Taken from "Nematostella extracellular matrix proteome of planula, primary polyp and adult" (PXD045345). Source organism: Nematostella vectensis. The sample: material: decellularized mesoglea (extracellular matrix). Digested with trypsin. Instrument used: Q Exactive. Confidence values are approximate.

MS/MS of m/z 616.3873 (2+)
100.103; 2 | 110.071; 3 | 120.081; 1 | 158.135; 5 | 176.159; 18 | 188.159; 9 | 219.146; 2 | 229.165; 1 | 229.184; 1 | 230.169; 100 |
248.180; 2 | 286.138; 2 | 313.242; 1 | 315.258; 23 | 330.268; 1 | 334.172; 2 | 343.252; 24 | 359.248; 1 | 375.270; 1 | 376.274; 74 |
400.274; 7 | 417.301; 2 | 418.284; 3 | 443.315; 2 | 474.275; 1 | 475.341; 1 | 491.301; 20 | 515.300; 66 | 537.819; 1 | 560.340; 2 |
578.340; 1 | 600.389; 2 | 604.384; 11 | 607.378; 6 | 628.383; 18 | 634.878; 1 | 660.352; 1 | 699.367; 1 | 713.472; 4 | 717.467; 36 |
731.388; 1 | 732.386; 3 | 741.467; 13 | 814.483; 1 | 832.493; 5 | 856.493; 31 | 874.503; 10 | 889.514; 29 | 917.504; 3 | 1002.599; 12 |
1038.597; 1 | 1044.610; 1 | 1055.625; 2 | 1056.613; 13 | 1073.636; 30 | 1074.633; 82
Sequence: (tmt)-LGDLLDK(tmt) - 0.85 / (tmt)-IGDLIDK(tmt) - 0.15
Chemical formula: C50[13C]8H100N10[15N]2O16
Calculated monoisotopic mass: 1230.7589 Da
Mass error: +0.9 ppm
Cleavages seen: 6 of 6
Ion assignments (top candidate): 376.27 y1+, 491.30 y2+, 604.38 y3+, 717.47 y4+, 832.49 y5+, 889.51 y6+, 343.25 b1+, 400.27 b2+, 515.30 b3+, 628.38 b4+, 741.47 b5+, 856.49 b6+, 359.25 y1-NH3+, 474.28 y2-NH3+, 814.48 y5-H2O+, 315.26 a1+, 600.39 a4+, 713.47 a5+, 607.38 p-H2O++, 286.14 GDL internal, 230.17 whole tag